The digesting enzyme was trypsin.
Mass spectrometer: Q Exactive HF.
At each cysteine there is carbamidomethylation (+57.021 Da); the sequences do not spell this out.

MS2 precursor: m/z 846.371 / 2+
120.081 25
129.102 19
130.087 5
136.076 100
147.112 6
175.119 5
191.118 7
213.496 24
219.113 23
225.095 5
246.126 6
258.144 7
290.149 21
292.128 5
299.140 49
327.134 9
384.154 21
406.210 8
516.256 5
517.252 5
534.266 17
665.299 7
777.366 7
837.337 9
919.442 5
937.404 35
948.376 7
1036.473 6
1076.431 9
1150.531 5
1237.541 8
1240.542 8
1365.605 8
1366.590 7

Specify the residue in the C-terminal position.
Lysine, K.

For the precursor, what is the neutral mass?
Multiplying (m/z − 1.00728) by 2 gives a neutral mass of 1690.727 Da.

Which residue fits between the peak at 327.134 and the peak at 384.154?
Here the gap is 57.020, a match for glycine (G) with its residue mass of 57.021.

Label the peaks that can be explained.
147.112 -> y1+ | 406.210 -> y3+ | 534.266 -> y4+ | 777.366 -> y6+ | 937.404 -> y7+ | 1036.473 -> y8+ | 1150.531 -> y9+ | 1237.541 -> y10+ | 1365.605 -> y12+ | 327.134 -> b2+ | 384.154 -> b3+ | 129.102 -> y1-H2O+ | 130.087 -> y1-NH3+ | 258.144 -> y2-NH3+ | 516.256 -> y4-H2O+ | 517.252 -> y4-NH3+ | 299.140 -> a2+ | 292.128 -> int. YGA | 136.076 -> immonium Y

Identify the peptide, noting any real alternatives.
YYGASNVCGWQMQK
Certainty: 99%
Could also be: none in contention